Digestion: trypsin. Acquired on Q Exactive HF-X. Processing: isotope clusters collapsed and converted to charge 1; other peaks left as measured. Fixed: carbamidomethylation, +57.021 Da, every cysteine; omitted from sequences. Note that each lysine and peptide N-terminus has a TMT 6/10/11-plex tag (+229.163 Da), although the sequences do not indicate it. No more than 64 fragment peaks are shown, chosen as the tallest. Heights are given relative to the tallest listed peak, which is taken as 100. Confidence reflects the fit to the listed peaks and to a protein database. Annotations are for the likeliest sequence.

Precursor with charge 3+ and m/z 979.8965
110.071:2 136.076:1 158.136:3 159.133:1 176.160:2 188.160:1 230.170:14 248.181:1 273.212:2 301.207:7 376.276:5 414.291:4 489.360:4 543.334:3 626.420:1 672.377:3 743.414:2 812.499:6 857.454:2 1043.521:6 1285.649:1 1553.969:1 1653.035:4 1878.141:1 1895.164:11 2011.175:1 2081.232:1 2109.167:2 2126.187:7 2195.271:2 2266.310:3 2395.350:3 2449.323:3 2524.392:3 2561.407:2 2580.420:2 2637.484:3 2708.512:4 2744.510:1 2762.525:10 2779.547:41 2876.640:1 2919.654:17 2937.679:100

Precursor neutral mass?
By the relation M = (m/z − 1.00728) × 3, M is 2936.668 Da.

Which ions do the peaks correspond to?
y(1) +K (376.276); y(2) +L (489.360); y(3) +H (626.420); y(4) +W (812.499); y(8) (1553.969); y(9) +V (1653.035); y(11) +LE (1895.164); y(13) +AD (2081.232); y(14) +N (2195.271); y(15) +A (2266.310); y(16) +E (2395.350); y(17) +E (2524.392); y(18) +L (2637.484); b(1) +A (301.207); b(2) +L (414.291); b(3) +E (543.334); b(4) +E (672.377); b(5) +A (743.414); b(6) +N (857.454); b(8) +AD (1043.521); b(10) +LE (1285.649); b(14) (2011.175); b(15) +D (2126.187); b(17) +WH (2449.323); y(11)-17 (1878.141); b(15)-17 (2109.167); a(1) (273.212); precursor (2937.679); imm H (110.071); whole tag (230.170)

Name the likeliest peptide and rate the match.
ALEEANADLEVKIRDWHLK - high, 99%

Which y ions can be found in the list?
y1, y2, y3, y4, y8, y9, y11, y13, y14, y15, y16, y17 and y18.

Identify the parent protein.
Keratin, type I cytoskeletal 13 (KRT13, P13646), residues 124 to 142.

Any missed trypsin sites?
2, located after K12 and R14.

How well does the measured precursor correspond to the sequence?
The theoretical value, m/z 979.8970, yields a relative error of -0.5 ppm.